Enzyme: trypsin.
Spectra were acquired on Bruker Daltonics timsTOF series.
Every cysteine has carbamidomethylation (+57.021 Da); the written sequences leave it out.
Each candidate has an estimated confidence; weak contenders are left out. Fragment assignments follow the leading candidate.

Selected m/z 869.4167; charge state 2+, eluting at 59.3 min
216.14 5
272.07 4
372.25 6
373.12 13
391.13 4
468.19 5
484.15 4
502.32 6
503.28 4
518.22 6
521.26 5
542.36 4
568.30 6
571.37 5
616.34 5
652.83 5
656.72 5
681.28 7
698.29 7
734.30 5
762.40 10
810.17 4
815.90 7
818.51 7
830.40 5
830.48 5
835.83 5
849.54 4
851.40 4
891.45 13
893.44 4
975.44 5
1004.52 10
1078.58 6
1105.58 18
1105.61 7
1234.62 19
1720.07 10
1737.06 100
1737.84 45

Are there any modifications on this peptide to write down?
None to report.

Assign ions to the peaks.
* 502.32 = y4
* 762.40 = y6 +EM
* 891.45 = y7 +E
* 1004.52 = y8 +L
* 1105.58 = y9 +T
* 1234.62 = y10 +E
* 391.13 = b3 +ECT
* 734.30 = b6 +LET
* 616.34 = y5-17
* 272.07 = b2-18
* 373.12 = b3-18
* 1737.84 = parent

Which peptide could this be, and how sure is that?
ECTLETLEEMLEKL (prob. 99%)